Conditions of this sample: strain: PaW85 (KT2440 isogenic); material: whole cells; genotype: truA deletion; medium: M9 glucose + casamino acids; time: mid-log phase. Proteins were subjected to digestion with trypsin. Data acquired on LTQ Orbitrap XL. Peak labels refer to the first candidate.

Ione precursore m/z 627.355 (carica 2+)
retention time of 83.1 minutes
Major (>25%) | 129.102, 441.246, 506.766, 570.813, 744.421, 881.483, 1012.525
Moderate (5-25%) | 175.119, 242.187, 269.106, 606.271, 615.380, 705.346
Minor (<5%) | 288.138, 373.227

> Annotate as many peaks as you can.
175.119 -> y(1); 615.380 -> y(5); 744.421 -> y(6); 881.483 -> y(7); 441.246 -> y(7)²⁺; 1012.525 -> y(8); 506.766 -> y(8)²⁺; 570.813 -> y(9)²⁺; 242.187 -> b(2); 373.227 -> b(3); 269.106 -> MH internal

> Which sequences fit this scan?
LKMHELEVVR, high

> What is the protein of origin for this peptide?
Large ribosomal subunit protein uL18 (rplR, Q88QL9), residues 17 to 26.

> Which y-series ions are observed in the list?
y1, y5, y6, y7, y8 and y9.

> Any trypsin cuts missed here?
Count: 1. Location: after K2.

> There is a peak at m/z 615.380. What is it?
The ion y(5) gives the peak at m/z 615.380; it corresponds to the last 5 residues (LEVVR), charge 1+.